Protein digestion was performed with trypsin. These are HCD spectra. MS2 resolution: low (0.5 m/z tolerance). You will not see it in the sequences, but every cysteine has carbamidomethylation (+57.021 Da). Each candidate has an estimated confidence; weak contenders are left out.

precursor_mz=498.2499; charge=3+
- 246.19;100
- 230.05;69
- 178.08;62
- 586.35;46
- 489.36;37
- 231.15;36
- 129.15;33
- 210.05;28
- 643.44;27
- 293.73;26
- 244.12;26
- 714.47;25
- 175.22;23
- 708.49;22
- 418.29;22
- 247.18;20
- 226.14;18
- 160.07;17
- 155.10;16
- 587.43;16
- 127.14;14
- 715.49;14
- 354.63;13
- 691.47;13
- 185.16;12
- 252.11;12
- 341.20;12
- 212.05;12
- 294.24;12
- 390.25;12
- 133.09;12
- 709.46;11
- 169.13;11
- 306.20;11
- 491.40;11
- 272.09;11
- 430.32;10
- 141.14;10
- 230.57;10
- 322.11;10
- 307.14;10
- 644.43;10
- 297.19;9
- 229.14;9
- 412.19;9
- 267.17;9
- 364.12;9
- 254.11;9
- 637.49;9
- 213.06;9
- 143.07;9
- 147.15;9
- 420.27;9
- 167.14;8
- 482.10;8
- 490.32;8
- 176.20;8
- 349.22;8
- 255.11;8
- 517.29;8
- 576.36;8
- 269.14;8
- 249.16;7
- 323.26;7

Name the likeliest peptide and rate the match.
CKPPPGAAAGPAGDAR, probability 99%

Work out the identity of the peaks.
y1 = 175.22 | y2 = 246.19 | b8^2+ = 390.25 | y4 = 418.29 | y5 = 489.36 | y5 iso1 = 490.32 | y6 = 586.35 | y6 iso1 = 587.43 | b6 = 637.49 | y7 = 643.44 | y7 iso1 = 644.43 | b7-NH3 = 691.47 | b7 = 708.49 | b7 iso1 = 709.46 | y8 = 714.47 | y8 iso1 = 715.49

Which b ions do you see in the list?
b6, b7 and b8.

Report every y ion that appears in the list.
y1, y2, y4, y5, y6, y7 and y8.

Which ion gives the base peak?
At m/z 246.19: y2, corresponding to the last 2 residues (AR), charge 1+.

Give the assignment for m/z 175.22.
Ion: y1. m/z: 175.22. Corresponds to the last residue (R), charge 1+.